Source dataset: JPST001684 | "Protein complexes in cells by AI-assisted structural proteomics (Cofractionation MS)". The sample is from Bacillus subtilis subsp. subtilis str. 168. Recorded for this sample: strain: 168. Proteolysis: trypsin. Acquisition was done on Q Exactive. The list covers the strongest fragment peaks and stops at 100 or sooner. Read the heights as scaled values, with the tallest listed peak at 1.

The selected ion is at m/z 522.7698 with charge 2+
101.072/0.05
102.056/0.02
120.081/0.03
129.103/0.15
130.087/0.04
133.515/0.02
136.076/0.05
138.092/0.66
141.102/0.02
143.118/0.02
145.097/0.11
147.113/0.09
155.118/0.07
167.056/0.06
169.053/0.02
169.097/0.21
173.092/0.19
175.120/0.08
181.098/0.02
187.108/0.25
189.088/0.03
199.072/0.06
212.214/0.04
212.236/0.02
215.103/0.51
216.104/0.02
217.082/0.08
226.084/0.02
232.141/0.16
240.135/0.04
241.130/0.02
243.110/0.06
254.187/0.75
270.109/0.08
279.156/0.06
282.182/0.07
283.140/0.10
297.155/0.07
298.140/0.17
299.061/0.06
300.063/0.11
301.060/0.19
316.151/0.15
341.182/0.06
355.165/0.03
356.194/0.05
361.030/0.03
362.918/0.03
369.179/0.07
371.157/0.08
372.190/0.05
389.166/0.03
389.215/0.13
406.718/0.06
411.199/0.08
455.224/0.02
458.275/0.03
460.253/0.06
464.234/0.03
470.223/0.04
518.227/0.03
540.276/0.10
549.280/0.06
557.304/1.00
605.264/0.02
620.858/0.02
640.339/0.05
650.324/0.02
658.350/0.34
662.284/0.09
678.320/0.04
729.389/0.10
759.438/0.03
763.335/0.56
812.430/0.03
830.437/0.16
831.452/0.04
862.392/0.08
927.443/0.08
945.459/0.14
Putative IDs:
1. VDTATPANQK (prob. 0.99)
Modified residues: none; Calculated monoisotopic mass: 1043.5247 Da; Matched intensity: 55%; Cleavages seen: 8 of 9; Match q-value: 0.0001; Protein match: Flagellin (hag, P02968); Taxon: Bacillus subtilis; Observed mass: 1043.525 Da; Order not shown by the fragments: N8-Q9
Interpreted peaks:
- y1 +K, 147.11
- y3 +NQ, 389.22
- y4 +A, 460.25
- y5 +P, 557.30
- y5^2+, 279.16
- y6 +T, 658.35
- y7 +A, 729.39
- y8 +T, 830.44
- y9 +D, 945.46
- b2 +VD, 215.10
- b3 +T, 316.15
- y1-H2O, 129.10
- y1-NH3, 130.09
- y3-NH3, 372.19
- y5-NH3, 540.28
- y6-H2O, 640.34
- y7-H2O^2+, 356.19
- y8-H2O, 812.43
- y8-H2O^2+, 406.72
- y9-H2O^2+, 464.23
- b3-H2O, 298.14
- b4-H2O, 369.18
- b5-H2O, 470.22
- a2, 187.11
- internal PA-CO, 141.10
- internal TA-CO, 145.10
- internal PA, 169.10
- internal TA, 173.09
- internal DT-CO, 189.09
- internal DT-H2O, 199.07
- internal DT, 217.08
- internal NQ, 243.11
- internal PAN, 283.14
- internal ATPA, 341.18
- internal DTAT, 389.17
- internal PANQ, 411.20
- imm Q, 101.07